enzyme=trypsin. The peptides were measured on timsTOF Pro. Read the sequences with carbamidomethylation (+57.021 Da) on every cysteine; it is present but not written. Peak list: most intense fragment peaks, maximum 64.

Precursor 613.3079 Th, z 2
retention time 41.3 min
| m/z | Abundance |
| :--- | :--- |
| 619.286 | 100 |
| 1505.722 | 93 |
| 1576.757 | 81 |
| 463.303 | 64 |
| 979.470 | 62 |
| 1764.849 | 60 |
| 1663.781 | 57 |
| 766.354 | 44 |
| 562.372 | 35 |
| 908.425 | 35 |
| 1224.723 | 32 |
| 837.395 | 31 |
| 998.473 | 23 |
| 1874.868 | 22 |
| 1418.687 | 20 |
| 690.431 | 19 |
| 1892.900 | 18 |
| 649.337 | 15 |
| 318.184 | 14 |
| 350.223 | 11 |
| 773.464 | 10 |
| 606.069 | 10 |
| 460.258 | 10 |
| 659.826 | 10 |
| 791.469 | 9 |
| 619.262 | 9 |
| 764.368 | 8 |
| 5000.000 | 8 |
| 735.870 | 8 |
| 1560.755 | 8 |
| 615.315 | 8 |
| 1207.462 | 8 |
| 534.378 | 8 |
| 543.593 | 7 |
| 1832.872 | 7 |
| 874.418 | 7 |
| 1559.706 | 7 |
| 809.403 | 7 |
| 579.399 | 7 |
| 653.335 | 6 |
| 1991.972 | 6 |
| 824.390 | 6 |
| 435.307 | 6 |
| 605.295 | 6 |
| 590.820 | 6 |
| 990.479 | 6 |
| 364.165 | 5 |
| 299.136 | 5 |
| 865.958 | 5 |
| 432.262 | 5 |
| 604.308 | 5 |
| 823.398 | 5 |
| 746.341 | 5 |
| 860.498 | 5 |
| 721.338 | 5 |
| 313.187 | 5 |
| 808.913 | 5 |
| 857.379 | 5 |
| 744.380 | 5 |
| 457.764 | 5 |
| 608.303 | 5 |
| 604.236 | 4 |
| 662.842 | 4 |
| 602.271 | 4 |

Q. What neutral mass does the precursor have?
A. The neutral mass is 1224.601 Da, from (m/z − 1.00728) × 2.

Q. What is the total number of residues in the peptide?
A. Peptide length = 12 residues.

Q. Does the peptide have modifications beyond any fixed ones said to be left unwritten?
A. No, none to report.

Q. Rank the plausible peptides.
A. FVAAAFPSACGK [99%]

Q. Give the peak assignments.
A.
364.165,y3
619.286,y6
766.354,y7
837.395,y8
908.425,y9
979.470,y10
318.184,b3
460.258,b5
602.271,y6-NH3
432.262,a5
604.308,p-H2O^2+
313.187,internal VAAA

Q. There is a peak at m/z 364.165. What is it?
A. At m/z 364.165: y3, corresponding to the last 3 residues (CGK), charge 1+.

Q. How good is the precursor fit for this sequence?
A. That is an error of +4.2 ppm, since the calculated m/z is 613.3053.

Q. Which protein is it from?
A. phosphoenolpyruvate carboxykinase (GTP) (EDS130_LOCUS20185, A0A814P9W0, Adineta ricciae), residues 290 to 301; number of other genes with the same peptide: 2.

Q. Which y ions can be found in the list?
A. y3, y6, y7, y8, y9 and y10.